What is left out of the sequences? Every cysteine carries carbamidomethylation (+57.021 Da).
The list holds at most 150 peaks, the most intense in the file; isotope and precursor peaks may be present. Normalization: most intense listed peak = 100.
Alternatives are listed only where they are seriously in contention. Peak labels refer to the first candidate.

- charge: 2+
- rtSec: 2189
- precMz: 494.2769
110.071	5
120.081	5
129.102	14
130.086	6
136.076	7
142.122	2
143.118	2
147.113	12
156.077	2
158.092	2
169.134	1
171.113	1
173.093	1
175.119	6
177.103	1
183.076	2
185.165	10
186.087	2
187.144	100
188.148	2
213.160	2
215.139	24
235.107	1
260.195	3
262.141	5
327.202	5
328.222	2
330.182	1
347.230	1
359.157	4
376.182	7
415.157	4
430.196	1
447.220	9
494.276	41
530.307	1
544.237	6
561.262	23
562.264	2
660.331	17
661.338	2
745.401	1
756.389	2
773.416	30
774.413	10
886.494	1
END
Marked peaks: 147.113 -> y1 +K | 262.141 -> y2 +D | 376.182 -> y3 +N | 447.220 -> y4 +A | 561.262 -> y5 +N | 660.331 -> y6 +V | 773.416 -> y7 +L | 886.494 -> y8 +I | 215.139 -> b2 +TI | 328.222 -> b3 +L | 129.102 -> y1-H2O | 130.086 -> y1-NH3 | 359.157 -> y3-NH3 | 430.196 -> y4-NH3 | 544.237 -> y5-NH3 | 756.389 -> y7-NH3 | 187.144 -> a2 | 494.276 -> precursor²⁺ | 158.092 -> internal NA-CO | 185.165 -> internal LV-CO | 186.087 -> internal NA | 213.160 -> internal LV | 327.202 -> internal LVN | 415.157 -> internal NAND | 188.148 -> a2 isotope | 562.264 -> y5 isotope | 661.338 -> y6 isotope | 774.413 -> y7 isotope
Peptide: TILVNANDK
ID confidence: 99%
Elemental formula: C42H74N12O15
Mass error: -0.4 ppm
Protein's organism: Solanum lycopersicum
Precursor neutral mass: 986.539 Da
Residues whose order the peaks leave open: none

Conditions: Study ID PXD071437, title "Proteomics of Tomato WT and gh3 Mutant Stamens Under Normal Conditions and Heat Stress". Organism(s): Solanum lycopersicum. Experimental condition: strain: Micro-Tom; material: stamens from 10 mm floral buds. Proteolytic enzyme: trypsin. Data were collected on Q Exactive.